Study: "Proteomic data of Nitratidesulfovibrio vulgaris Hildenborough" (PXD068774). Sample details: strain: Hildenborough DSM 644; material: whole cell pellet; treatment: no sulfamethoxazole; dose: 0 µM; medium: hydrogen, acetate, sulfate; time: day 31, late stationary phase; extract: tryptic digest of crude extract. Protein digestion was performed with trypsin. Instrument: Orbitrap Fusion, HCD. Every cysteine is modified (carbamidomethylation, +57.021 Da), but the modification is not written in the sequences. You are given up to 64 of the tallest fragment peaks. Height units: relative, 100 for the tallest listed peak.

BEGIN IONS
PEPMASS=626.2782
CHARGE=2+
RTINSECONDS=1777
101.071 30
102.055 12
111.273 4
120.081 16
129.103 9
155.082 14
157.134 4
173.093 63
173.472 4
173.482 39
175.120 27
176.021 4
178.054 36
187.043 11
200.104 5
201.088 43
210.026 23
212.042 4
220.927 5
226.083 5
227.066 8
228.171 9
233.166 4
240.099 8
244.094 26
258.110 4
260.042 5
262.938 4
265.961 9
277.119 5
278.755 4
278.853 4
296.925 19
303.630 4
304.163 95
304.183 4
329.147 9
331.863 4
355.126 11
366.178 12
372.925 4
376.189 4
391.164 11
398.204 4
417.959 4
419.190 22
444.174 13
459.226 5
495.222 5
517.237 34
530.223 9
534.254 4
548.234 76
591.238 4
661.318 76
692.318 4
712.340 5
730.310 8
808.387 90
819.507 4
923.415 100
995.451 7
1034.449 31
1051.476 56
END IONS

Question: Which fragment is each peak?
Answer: 175.120: y1 | 304.163: y2 | 419.190: y3 | 548.234: y4 | 661.318: y5 | 808.387: y6 | 923.415: y7 | 1051.476: y8 | 201.088: b2 | 329.147: b3 | 444.174: b4 | 591.238: b5 | 530.223: y4-H2O | 1034.449: y8-NH3 | 517.237: y8-H2O 2+ | 173.093: a2 | 240.099: EQ-H2O internal | 244.094: QD internal | 258.110: EQ internal | 376.189: DFI internal | 391.164: QDF internal | 101.071: imm Q | 102.055: imm E | 120.081: imm F

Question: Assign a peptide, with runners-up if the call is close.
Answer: AEQDFIEDER - secure

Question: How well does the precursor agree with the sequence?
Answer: m/z (calc) = 626.2780; error = +0.3 ppm.

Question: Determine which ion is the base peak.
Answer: m/z 923.415 is y7: the last 7 residues (DFIEDER), charge 1+.

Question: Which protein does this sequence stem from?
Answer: endopeptidase La (DVU_1893, Q72AU7), residues 228 to 237.